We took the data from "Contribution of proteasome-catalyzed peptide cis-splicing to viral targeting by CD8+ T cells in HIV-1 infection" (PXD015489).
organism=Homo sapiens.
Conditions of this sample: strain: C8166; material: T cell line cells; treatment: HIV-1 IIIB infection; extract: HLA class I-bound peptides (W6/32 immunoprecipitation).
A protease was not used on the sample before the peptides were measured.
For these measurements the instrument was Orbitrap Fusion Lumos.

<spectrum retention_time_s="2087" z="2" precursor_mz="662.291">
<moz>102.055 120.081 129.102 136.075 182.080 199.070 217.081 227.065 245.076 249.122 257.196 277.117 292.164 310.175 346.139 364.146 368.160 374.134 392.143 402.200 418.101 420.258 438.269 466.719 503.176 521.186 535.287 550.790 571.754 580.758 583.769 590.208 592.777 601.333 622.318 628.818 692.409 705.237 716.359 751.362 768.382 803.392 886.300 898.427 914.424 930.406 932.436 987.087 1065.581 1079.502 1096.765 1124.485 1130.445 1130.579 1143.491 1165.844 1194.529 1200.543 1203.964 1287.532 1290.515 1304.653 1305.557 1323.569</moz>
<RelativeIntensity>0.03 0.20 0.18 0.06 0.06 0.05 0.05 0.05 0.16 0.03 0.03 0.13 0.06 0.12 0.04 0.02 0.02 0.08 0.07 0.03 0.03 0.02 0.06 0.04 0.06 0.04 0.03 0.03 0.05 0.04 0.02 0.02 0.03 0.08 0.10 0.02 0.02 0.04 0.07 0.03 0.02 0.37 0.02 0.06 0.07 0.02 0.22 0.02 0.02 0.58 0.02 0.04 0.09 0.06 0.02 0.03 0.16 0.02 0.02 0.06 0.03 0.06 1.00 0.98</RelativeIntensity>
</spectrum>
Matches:
1) EDFESDYKKY [99%]
Modified residues: none
Formula: C60H82N12O22
Protein's organism: Homo sapiens
Labelled peaks: a1+ 102.055 | imm(F) 120.081 | imm(Y) 136.075 | y1+ 182.080 | a2+ 217.081 | b2-H2O+ 227.065 | b2+ 245.076 | FE-CO internal 249.122 | KK internal 257.196 | FE internal 277.117 | y2-H2O+ 292.164 | y2+ 310.175 | a3+ 364.146 | b3-H2O+ 374.134 | b3+ 392.143 | y6++ 402.200 | y3-H2O+ 420.258 | y3+ 438.269 | y7++ 466.719 | b4-H2O+ 503.176 | b4+ 521.186 | DYKK internal 535.287 | b9++ 571.754 | b5-H2O+ 590.208 | y4+ 601.333 | b6-H2O+ 705.237 | y5+ 716.359 | y6+ 803.392 | b7+ 886.300 | y7-H2O+ 914.424 | y7+ 932.436 | y8+ 1079.502 | b9-H2O+ 1124.485 | y9+ 1194.529 | precursor+ 1323.569